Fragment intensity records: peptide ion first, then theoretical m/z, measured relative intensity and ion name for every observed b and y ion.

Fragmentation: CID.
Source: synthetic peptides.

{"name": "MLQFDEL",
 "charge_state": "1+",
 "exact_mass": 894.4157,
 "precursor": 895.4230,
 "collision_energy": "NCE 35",
 "peak_list": [[764.328, 100, "b6"], [635.286, 44, "b5"], [651.298, 34, "y5"], [373.190, 22, "b3"], [520.259, 21, "b4"], [523.240, 13, "y4"], [376.171, 3, "y3"]]}

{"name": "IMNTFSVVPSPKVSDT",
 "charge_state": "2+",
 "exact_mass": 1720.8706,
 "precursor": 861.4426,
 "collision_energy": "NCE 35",
 "peak_list": [[830.425, 100, "y8"], [929.494, 28, "y9"], [1115.594, 14, "y11"], [801.913, 12, "b15^2"], [892.460, 11, "b8"], [646.341, 10, "y6"], [744.400, 6, "b14^2"], [793.391, 6, "b7"], [1028.562, 6, "y10"], [607.291, 4, "b5"], [733.373, 3, "y7"], [739.380, 3, "y14^2"], [1076.544, 3, "b10"], [1262.663, 3, "y12"], [1400.761, 3, "b13"], [1363.710, 2, "y13"], [1477.753, 2, "y14"], [460.222, 1, "b4"], [694.323, 1, "b6"], [804.901, 1, "y15^2"]]}

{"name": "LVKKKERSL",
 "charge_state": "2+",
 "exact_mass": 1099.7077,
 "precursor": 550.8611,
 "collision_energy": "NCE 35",
 "peak_list": [[444.785, 100, "y7^2"], [494.319, 70, "y8^2"], [760.468, 61, "y6"], [632.373, 53, "y5"], [485.314, 32, "b8^2"], [504.278, 19, "y4"], [888.562, 17, "y7"], [441.798, 16, "b7^2"], [375.235, 10, "y3"], [380.737, 8, "y6^2"], [469.350, 6, "b4"], [341.255, 4, "b3"], [597.445, 4, "b5"], [726.487, 4, "b6"], [213.160, 2, "b2"]]}

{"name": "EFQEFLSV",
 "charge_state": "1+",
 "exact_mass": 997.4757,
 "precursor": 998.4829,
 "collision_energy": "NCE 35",
 "peak_list": [[794.372, 100, "b6"], [881.404, 59, "b7"], [681.288, 25, "b5"], [405.177, 9, "b3"], [534.219, 5, "b4"], [722.372, 4, "y6"], [594.313, 2, "y5"], [465.271, 1, "y4"]]}

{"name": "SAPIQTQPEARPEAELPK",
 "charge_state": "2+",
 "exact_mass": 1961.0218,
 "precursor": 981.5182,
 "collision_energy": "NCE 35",
 "peak_list": [[902.484, 100, "y16^2"], [1236.658, 57, "y11"], [1718.871, 43, "b16"], [1010.563, 14, "y9"], [1465.765, 14, "y13"], [1605.787, 14, "b15"], [1179.612, 11, "b11"], [783.425, 9, "y7"], [1405.707, 9, "b13"], [797.415, 7, "y14^2"], [1364.717, 6, "y12"], [557.329, 5, "y5"], [733.386, 5, "y13^2"], [859.939, 5, "b16^2"], [939.526, 5, "y8"], [357.250, 4, "y3"], [1593.823, 4, "y14"], [803.397, 3, "b15^2"], [1476.744, 3, "b14"], [726.378, 2, "b7"], [908.465, 2, "b17^2"], [938.002, 2, "y17^2"], [952.473, 2, "b9"], [1139.605, 2, "y10"], [486.292, 1, "y4"], [497.272, 1, "b5"], [598.320, 1, "b6"], [738.876, 1, "b14^2"]]}

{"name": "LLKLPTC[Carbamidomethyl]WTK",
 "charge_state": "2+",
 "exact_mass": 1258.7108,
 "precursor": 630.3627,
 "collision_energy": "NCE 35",
 "peak_list": [[792.371, 100, "y6"], [468.354, 47, "b4"], [517.279, 45, "y8^2"], [905.455, 43, "y7"], [1033.550, 11, "y8"], [573.821, 10, "y9^2"], [355.270, 8, "b3"], [227.175, 2, "b2"], [594.270, 2, "y4"], [695.318, 2, "y5"], [1113.613, 2, "b9"], [434.240, 1, "y3"], [1012.565, 1, "b8"]]}

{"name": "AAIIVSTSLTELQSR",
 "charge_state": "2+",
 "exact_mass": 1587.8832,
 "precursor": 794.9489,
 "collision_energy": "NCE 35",
 "peak_list": [[1034.548, 100, "y9"], [1121.580, 99, "y10"], [733.384, 52, "y6"], [933.500, 45, "y8"], [1220.648, 37, "y11"], [555.350, 33, "b6"], [846.468, 33, "y7"], [468.318, 29, "b5"], [632.336, 29, "y5"], [503.294, 28, "y4"], [656.398, 25, "b7"], [667.370, 24, "y12^2"], [743.430, 21, "b8"], [1086.604, 18, "b11"], [957.562, 17, "b10"], [1327.747, 17, "b13"], [369.250, 16, "b4"], [1199.688, 16, "b12"], [390.210, 15, "y3"], [723.912, 14, "y13^2"], [856.514, 14, "b9"], [759.430, 13, "y14^2"], [610.828, 12, "y11^2"], [262.151, 9, "y2"], [256.166, 8, "b3"], [1414.779, 5, "b14"], [1333.732, 4, "y12"], [423.738, 2, "y7^2"], [467.254, 2, "y8^2"], [561.293, 1, "y10^2"]]}

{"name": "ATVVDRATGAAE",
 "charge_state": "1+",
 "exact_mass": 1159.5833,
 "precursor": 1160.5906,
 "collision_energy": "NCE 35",
 "peak_list": [[675.342, 100, "y7"], [1013.537, 56, "b11"], [942.500, 23, "b10"], [642.357, 16, "b6"], [889.437, 8, "y9"], [790.369, 6, "y8"], [871.463, 5, "b9"], [814.442, 4, "b8"], [988.506, 4, "y10"], [713.394, 3, "b7"], [519.241, 1, "y6"]]}

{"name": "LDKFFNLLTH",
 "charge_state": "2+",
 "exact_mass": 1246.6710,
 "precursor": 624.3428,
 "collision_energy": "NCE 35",
 "peak_list": [[510.287, 100, "y8^2"], [891.472, 88, "y7"], [744.404, 71, "y6"], [504.282, 39, "b4"], [597.336, 37, "y5"], [1092.609, 35, "b9"], [567.801, 34, "y9^2"], [483.293, 25, "y4"], [991.561, 21, "b8"], [878.477, 18, "b7"], [257.124, 17, "y2"], [651.350, 16, "b5"], [370.208, 13, "y3"], [765.393, 12, "b6"], [357.213, 11, "b3"], [1019.567, 8, "y8"], [546.808, 7, "b9^2"], [229.118, 3, "b2"], [496.284, 3, "b8^2"], [372.706, 1, "y6^2"], [1134.594, 1, "y9"]]}

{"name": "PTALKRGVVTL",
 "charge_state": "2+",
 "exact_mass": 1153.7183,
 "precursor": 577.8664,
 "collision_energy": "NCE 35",
 "peak_list": [[461.795, 100, "b9^2"], [512.319, 70, "b10^2"], [529.340, 38, "y10^2"], [478.816, 33, "y9^2"], [823.515, 28, "b8"], [772.504, 27, "y7"], [922.583, 25, "b9"], [956.625, 22, "y9"], [644.409, 21, "y6"], [724.446, 20, "b7"], [885.588, 15, "y8"], [412.261, 14, "b8^2"], [233.150, 12, "y2"], [270.145, 12, "b3"], [511.324, 10, "b5"], [383.229, 9, "b4"], [667.425, 8, "b6"], [199.108, 7, "b2"], [1057.673, 6, "y10"], [332.218, 4, "y3"], [443.298, 4, "y8^2"], [431.286, 3, "y4"], [1023.631, 3, "b10"], [488.308, 2, "y5"], [256.166, 1, "b5^2"], [386.756, 1, "y7^2"]]}

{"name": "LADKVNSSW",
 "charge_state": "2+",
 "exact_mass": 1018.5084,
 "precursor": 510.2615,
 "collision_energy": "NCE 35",
 "peak_list": [[815.426, 100, "b8"], [835.394, 64, "y7"], [205.097, 58, "y1"], [493.204, 44, "y4"], [641.362, 25, "b6"], [185.128, 18, "b2"], [292.129, 18, "y2"], [728.394, 17, "b7"], [527.319, 15, "b5"], [379.161, 13, "y3"], [428.250, 12, "b4"], [906.432, 10, "y8"], [592.273, 7, "y5"], [720.367, 7, "y6"], [408.217, 5, "b8^2"], [300.155, 4, "b3"], [360.687, 3, "y6^2"], [453.719, 3, "y8^2"], [418.201, 1, "y7^2"]]}

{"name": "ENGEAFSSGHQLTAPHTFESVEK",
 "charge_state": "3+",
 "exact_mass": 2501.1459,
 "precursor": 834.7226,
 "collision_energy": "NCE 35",
 "peak_list": [[1001.487, 100, "y18^2"], [927.953, 82, "y17^2"], [1037.005, 68, "y19^2"], [1073.526, 43, "y9"], [812.410, 36, "y14^2"], [884.437, 36, "y16^2"], [537.267, 29, "y9^2"], [1130.037, 29, "y21^2"], [1178.527, 21, "b22^2"], [735.294, 14, "b7"], [1144.465, 14, "b11"], [1245.611, 14, "y11"], [430.157, 11, "b4"], [462.256, 11, "y4"], [572.736, 11, "b11^2"], [679.851, 11, "y12^2"], [743.880, 11, "y13^2"], [1020.956, 11, "b19^2"], [1101.527, 11, "y20^2"], [1114.006, 11, "b21^2"], [420.211, 7, "y7^2"], [488.740, 7, "y8^2"], [591.298, 7, "y5"], [623.309, 7, "y11^2"], [629.278, 7, "b12^2"], [738.367, 7, "y6"], [839.415, 7, "y7"], [840.921, 7, "y15^2"], [976.473, 7, "y8"], [1358.597, 7, "b13"], [1429.634, 7, "b14"], [276.155, 4, "y2"]]}

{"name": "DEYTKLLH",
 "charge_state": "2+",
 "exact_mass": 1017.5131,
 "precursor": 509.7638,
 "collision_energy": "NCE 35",
 "peak_list": [[387.729, 100, "y6^2"], [611.388, 69, "y5"], [774.451, 65, "y6"], [863.451, 54, "b7"], [156.077, 45, "y1"], [452.250, 36, "y7^2"], [245.077, 33, "b2"], [382.245, 18, "y3"], [269.161, 14, "y2"], [750.367, 14, "b6"], [408.140, 13, "b3"], [637.283, 11, "b5"], [432.229, 7, "b7^2"], [375.687, 5, "b6^2"], [306.197, 3, "y5^2"], [255.674, 2, "y4^2"], [319.145, 1, "b5^2"]]}